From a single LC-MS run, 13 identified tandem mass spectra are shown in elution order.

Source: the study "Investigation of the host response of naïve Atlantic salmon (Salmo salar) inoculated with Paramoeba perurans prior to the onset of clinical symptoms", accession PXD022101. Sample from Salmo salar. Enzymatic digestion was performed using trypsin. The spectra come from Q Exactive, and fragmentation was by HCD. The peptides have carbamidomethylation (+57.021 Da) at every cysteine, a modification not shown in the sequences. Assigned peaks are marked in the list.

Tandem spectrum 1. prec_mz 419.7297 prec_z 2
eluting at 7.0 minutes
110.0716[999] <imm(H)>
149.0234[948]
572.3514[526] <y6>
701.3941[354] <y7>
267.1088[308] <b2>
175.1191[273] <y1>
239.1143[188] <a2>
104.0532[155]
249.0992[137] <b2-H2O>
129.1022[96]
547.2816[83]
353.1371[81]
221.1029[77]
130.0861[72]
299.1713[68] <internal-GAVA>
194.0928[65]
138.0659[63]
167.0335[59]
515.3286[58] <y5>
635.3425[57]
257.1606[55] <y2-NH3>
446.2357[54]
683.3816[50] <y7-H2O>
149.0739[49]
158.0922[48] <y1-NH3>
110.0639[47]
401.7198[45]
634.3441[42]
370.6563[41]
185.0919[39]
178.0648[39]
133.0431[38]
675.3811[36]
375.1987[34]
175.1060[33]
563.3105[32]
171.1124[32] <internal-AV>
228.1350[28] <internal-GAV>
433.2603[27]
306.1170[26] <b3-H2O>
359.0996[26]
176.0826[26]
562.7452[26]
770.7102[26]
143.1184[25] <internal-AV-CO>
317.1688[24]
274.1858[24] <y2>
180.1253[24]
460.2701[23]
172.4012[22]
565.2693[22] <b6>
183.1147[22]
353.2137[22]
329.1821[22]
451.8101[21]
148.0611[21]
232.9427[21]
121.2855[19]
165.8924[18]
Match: HEGAVAVR
Confidence: 99%
Elemental formula: C35H59N13O11

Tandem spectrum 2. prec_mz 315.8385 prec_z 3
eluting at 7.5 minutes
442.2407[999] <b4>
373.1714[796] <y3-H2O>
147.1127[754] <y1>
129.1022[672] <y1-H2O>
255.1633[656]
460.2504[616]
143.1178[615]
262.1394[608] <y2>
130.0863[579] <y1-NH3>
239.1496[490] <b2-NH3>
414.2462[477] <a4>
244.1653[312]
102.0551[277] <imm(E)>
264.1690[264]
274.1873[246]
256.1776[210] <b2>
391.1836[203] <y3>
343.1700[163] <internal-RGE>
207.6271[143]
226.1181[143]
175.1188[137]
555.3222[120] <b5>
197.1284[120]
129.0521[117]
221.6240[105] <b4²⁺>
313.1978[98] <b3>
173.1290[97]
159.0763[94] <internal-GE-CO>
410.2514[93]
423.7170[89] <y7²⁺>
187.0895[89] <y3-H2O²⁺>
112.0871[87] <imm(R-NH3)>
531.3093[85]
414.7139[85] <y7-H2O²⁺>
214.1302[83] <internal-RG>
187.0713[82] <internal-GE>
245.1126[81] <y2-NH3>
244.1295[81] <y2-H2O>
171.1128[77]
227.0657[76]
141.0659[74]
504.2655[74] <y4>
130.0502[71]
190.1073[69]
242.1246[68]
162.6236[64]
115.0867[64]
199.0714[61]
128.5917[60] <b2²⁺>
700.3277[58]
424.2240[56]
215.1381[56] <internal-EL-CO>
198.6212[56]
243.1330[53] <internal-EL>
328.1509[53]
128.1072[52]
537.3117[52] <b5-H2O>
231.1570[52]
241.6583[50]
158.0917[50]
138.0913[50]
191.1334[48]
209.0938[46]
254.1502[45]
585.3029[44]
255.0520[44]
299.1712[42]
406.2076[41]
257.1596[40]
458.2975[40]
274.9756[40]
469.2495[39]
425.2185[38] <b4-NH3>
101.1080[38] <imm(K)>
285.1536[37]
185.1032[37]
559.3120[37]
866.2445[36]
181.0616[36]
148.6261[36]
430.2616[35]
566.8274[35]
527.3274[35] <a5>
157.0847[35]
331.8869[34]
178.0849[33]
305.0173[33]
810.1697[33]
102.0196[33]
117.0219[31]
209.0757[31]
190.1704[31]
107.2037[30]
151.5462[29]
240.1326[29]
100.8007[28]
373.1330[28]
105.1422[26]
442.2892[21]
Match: VRGELEDK
Confidence: 99%
Elemental formula: C39H68N12O15

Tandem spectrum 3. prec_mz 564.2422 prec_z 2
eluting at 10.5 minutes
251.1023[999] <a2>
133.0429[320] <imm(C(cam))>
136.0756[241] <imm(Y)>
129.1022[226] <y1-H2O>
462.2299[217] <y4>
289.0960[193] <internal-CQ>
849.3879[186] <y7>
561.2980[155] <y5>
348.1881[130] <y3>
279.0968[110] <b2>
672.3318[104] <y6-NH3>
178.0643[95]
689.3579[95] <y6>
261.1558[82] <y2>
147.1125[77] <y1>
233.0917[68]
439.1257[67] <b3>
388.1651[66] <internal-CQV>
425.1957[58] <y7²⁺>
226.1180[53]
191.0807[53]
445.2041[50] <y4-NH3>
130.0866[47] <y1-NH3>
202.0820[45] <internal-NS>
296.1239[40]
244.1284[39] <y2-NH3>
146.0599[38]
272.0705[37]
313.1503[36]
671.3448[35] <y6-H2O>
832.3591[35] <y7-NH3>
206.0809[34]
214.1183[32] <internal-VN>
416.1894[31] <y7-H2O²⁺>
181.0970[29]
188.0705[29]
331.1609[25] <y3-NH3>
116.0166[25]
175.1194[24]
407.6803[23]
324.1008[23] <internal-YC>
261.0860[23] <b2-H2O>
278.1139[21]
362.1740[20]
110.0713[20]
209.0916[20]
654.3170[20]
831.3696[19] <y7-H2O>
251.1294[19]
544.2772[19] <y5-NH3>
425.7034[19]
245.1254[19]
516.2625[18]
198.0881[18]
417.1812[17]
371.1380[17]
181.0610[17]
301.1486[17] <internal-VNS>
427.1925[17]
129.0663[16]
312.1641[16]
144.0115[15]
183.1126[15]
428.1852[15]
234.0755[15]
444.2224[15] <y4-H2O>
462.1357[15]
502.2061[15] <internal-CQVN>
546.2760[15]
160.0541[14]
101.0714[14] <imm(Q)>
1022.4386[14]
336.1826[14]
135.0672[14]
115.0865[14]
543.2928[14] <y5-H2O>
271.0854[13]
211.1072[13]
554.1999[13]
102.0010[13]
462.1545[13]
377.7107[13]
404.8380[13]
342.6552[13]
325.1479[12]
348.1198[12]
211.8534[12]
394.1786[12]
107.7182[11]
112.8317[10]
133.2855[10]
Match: DYCQVNSNK
Confidence: 99%
Elemental formula: C45H70N14O18S

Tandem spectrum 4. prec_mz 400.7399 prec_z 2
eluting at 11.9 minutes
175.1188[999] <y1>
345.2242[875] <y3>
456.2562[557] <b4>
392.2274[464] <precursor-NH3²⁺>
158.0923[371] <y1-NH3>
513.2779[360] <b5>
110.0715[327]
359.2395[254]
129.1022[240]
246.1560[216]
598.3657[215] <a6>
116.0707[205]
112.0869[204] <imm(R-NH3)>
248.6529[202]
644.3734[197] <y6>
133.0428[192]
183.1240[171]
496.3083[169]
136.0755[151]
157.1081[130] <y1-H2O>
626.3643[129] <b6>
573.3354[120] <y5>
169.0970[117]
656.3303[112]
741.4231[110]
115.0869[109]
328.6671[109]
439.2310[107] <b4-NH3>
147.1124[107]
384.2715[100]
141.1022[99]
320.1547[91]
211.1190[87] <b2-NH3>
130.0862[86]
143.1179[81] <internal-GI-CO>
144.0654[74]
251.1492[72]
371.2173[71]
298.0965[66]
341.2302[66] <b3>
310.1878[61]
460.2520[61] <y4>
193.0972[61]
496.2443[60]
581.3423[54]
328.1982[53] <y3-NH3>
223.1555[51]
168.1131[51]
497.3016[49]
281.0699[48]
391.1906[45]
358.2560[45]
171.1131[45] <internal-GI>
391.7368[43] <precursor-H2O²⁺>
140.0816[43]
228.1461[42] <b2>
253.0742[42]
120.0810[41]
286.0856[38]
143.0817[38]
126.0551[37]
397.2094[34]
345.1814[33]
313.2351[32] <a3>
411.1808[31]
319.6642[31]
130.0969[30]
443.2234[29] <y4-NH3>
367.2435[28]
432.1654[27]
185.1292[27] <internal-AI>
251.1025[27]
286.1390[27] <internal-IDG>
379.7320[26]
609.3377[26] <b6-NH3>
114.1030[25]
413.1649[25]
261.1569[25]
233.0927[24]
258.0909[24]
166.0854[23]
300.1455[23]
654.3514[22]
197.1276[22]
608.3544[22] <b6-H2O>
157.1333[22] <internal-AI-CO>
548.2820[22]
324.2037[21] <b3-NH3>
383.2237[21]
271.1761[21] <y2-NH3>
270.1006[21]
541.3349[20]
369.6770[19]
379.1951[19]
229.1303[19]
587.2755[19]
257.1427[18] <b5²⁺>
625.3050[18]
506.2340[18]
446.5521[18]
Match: RAIDGIR
Confidence: 98%
Elemental formula: C33H61N13O10

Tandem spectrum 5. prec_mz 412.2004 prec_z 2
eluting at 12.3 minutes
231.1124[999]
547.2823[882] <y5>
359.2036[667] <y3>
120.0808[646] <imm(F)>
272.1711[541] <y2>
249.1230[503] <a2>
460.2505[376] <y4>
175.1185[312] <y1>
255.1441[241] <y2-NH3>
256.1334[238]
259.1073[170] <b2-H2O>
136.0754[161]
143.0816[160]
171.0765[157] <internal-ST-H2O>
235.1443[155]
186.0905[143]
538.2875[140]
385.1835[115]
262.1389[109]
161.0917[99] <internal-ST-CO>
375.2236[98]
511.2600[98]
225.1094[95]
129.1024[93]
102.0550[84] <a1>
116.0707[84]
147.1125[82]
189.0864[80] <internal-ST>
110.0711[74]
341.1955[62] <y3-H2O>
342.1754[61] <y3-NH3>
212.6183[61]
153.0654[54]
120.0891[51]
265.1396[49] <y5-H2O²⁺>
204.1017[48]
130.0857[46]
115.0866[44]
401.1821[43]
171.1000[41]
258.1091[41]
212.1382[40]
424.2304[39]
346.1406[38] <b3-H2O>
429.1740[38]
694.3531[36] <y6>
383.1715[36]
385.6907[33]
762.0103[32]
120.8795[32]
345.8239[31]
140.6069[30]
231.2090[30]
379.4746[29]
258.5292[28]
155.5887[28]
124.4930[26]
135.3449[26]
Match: EFSTSPR
Confidence: 99%
Elemental formula: C35H54N10O13

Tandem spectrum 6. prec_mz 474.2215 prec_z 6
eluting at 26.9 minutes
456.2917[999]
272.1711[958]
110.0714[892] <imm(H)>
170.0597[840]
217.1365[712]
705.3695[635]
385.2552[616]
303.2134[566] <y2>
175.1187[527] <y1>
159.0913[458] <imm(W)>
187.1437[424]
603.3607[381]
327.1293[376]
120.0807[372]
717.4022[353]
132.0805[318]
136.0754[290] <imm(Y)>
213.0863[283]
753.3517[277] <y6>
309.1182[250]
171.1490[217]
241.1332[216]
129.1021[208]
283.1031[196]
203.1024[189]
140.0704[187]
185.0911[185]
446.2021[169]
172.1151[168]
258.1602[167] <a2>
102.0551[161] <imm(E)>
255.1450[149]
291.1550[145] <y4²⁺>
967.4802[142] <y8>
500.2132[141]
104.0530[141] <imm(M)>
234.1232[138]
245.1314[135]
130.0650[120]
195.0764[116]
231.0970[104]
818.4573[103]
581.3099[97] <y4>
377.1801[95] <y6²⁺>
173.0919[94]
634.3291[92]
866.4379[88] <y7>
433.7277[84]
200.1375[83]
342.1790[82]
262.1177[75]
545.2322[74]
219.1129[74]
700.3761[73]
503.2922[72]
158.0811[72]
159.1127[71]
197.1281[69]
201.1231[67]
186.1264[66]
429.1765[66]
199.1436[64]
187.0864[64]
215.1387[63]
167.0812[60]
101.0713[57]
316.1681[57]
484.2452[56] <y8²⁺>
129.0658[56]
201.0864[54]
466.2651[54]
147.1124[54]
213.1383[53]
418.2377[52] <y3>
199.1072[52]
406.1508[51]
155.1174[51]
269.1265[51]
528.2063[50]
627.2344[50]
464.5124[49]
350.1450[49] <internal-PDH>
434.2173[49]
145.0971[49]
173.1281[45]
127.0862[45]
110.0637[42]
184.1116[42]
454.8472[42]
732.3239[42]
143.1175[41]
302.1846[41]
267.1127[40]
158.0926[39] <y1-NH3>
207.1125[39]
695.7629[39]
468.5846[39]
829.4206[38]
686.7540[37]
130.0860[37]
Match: WVVSSAHCMHETPDHVTIGDYDKR
Confidence: 90%
Elemental formula: C122H182N36O39S2
Apparently also in the isolation window: ETNFALPR, charge 2, m/z 474.25; its peaks: b2 at 231.0970, y2 at 272.1711, y3 at 385.2552, y4 at 456.2917, y5 at 603.3607, y6 at 717.4022

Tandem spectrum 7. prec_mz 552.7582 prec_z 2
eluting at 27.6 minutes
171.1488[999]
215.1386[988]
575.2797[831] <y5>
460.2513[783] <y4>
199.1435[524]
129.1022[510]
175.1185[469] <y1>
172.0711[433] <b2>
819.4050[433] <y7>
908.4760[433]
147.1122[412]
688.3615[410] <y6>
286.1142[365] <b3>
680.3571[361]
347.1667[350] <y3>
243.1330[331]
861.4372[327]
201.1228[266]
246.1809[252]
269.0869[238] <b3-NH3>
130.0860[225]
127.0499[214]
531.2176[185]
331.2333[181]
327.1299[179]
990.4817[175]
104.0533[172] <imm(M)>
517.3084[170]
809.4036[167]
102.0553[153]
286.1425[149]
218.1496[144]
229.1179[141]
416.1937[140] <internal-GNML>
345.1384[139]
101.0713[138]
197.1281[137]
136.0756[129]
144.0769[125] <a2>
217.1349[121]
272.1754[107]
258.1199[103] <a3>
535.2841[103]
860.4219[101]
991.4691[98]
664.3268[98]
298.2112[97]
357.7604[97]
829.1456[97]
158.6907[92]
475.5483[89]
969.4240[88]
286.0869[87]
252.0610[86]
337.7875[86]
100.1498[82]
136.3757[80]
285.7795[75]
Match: NGNMLDIGDR
Confidence: 99%
Elemental formula: C43H73N15O17S

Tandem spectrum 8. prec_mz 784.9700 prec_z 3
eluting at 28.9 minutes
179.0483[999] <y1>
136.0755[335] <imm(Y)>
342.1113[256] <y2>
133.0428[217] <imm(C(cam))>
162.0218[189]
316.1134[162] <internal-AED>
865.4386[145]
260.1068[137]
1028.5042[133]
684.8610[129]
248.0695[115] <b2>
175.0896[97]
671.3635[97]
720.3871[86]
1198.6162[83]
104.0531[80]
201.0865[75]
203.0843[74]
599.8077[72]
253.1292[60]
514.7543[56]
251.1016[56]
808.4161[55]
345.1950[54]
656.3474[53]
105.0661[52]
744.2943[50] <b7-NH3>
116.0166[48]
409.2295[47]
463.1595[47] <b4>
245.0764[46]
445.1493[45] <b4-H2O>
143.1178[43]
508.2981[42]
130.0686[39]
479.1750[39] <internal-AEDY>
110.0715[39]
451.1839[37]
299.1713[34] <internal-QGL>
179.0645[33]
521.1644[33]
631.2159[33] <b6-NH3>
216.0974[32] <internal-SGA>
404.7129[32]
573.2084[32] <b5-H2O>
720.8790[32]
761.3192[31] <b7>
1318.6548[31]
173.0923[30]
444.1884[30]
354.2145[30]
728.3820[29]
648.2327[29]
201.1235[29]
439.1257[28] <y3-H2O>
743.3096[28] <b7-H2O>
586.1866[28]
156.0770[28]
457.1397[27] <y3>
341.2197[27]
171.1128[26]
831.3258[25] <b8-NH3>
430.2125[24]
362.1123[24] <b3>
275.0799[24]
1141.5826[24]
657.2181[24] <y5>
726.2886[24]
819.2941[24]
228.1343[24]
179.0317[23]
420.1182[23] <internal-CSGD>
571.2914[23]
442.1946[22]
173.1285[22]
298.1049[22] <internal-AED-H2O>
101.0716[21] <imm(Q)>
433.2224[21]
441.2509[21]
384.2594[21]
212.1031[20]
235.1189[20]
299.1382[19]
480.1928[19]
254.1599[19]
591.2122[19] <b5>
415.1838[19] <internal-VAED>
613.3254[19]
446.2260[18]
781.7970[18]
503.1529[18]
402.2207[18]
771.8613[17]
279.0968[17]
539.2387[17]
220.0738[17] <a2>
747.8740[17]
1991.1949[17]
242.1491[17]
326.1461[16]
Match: SCNTQGLSGATCSGDTVAEDYC
Confidence: 99%
Elemental formula: C90H141N27O41S3

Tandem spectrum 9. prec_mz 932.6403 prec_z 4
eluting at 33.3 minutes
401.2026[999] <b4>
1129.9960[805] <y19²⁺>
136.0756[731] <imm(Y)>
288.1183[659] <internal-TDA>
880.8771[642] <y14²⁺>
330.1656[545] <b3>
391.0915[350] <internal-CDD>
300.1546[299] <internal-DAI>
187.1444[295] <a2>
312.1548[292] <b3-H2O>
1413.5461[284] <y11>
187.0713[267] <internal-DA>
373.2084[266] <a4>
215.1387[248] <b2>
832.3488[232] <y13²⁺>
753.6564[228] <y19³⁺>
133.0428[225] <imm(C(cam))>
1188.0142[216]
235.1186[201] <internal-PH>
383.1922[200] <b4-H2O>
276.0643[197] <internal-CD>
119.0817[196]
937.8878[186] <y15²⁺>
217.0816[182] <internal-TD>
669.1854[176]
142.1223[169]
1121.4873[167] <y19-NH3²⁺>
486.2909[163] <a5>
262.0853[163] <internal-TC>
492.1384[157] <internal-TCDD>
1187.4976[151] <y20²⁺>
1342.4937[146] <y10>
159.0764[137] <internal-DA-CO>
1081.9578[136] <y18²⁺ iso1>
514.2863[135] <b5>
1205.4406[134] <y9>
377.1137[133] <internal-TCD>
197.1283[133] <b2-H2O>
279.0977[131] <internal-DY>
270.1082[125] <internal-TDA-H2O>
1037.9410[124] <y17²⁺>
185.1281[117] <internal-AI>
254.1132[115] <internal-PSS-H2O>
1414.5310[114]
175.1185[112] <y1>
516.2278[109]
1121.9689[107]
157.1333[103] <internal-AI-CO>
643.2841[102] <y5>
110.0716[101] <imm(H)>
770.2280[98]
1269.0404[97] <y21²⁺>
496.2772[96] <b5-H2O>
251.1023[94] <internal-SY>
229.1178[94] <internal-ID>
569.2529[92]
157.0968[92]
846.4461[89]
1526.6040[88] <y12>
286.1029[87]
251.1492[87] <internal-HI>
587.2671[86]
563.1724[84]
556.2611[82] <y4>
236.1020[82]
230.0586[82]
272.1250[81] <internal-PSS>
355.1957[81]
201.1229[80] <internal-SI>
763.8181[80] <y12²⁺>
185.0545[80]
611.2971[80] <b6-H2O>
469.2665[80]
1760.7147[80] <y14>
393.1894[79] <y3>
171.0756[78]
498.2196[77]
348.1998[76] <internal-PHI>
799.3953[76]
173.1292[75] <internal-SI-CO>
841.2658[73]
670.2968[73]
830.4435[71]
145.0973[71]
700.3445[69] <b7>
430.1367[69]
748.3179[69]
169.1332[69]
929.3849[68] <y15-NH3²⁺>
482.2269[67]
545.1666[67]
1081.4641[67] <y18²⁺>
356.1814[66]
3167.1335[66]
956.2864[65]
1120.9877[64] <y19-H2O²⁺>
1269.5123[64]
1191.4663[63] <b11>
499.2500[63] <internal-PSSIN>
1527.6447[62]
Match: LTDAIDATCDDYDPSSINPHIAHCCNQSYSMR
Confidence: 99%
Elemental formula: C152H231N45O57S4

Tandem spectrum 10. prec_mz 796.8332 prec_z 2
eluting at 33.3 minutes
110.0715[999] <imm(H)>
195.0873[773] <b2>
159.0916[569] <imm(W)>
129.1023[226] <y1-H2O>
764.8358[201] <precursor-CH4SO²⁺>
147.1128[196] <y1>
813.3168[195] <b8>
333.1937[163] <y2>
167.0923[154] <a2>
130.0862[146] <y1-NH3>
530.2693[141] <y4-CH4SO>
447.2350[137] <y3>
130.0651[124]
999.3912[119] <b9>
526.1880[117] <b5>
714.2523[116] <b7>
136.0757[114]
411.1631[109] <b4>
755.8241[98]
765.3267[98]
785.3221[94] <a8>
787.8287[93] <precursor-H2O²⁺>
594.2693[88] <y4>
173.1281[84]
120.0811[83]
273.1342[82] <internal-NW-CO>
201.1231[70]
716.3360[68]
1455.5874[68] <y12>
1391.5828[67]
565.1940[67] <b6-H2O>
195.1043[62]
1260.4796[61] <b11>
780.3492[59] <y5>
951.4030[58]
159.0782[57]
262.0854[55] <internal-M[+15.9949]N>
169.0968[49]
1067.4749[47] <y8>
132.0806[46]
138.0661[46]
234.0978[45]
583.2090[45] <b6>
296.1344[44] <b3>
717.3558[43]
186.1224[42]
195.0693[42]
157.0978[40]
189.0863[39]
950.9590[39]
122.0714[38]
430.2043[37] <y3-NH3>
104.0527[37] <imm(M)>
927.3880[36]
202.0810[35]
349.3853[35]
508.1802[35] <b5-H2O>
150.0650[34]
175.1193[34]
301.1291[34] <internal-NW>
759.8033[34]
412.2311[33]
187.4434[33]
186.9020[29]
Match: HGTDDGMVWM[+15.9949]NWK
Confidence: 99%
Elemental formula: C69H97N19O21S2

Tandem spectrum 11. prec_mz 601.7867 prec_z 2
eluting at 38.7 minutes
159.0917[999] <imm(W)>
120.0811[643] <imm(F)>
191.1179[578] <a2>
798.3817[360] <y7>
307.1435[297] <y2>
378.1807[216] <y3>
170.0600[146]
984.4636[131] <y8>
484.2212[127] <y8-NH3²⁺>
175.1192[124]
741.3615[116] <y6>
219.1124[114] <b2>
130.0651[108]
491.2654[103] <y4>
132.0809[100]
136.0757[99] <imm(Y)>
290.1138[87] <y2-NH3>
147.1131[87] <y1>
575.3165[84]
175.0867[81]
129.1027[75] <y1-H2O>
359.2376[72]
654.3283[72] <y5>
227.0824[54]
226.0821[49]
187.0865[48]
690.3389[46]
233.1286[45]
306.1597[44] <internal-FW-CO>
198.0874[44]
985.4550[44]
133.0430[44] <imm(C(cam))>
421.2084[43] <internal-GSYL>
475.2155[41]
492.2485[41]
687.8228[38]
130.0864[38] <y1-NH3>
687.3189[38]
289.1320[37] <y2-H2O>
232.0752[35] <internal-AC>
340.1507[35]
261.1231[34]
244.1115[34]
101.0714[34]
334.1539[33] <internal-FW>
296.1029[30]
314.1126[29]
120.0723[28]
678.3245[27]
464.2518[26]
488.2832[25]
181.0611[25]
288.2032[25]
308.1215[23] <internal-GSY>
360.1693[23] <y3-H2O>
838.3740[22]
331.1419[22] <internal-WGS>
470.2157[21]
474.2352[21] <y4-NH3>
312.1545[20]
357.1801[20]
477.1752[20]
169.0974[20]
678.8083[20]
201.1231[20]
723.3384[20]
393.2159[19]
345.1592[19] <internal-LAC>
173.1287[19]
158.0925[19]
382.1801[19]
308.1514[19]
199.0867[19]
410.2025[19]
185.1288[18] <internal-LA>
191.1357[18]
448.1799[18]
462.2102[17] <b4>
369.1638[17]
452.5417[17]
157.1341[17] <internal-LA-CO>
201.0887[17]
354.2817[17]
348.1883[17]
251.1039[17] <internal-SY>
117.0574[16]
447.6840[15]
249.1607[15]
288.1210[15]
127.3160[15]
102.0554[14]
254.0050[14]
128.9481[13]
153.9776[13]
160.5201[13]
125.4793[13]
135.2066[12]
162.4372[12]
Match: AFWGSYLACK
Confidence: 99%
Elemental formula: C57H79N13O14S

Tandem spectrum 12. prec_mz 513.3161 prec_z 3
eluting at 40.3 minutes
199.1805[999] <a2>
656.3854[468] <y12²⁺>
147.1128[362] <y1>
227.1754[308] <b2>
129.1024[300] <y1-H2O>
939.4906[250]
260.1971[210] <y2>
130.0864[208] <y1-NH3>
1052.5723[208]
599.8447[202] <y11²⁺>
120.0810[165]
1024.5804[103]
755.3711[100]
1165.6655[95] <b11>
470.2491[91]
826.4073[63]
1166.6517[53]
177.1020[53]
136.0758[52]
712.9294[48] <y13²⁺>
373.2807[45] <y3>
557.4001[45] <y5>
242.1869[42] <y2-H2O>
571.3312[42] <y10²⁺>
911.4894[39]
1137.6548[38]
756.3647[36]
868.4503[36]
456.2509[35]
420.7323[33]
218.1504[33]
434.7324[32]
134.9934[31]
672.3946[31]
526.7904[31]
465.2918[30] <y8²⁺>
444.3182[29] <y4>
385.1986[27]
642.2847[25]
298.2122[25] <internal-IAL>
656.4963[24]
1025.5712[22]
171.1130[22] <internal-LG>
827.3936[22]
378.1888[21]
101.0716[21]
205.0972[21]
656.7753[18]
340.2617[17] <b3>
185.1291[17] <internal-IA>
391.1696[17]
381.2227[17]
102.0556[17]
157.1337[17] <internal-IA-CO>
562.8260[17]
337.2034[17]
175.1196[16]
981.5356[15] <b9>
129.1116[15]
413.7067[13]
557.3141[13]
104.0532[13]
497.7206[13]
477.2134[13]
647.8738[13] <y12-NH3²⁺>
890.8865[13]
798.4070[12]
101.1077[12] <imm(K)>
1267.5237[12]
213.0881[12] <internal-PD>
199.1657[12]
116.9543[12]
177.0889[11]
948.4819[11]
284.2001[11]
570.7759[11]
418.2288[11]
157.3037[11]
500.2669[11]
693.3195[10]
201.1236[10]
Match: LILGPDRTDIALLK
Confidence: 99%
Elemental formula: C70H124N18O20

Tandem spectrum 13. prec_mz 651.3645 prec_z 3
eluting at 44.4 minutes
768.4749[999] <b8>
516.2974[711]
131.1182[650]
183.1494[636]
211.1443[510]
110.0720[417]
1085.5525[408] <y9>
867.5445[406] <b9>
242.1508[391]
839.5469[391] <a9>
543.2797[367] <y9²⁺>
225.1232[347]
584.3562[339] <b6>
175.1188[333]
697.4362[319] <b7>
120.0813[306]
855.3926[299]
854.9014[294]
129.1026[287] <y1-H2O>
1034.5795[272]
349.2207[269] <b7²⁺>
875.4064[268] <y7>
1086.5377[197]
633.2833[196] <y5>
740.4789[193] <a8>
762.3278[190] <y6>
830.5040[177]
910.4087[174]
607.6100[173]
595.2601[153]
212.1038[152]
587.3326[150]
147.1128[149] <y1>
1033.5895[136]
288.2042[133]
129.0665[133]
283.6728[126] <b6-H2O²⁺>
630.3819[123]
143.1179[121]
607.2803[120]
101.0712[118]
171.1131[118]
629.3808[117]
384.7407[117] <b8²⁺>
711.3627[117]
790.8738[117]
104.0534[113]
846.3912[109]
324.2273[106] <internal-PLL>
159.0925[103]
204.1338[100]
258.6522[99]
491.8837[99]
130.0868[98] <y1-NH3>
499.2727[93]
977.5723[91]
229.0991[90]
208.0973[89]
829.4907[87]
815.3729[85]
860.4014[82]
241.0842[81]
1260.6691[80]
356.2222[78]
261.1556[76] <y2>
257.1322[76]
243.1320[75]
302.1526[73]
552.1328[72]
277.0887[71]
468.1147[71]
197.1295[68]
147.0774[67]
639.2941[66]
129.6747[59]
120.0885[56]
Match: RGIVSALAVPLLEEENNK
Confidence: 99%
Elemental formula: C85H146N24O28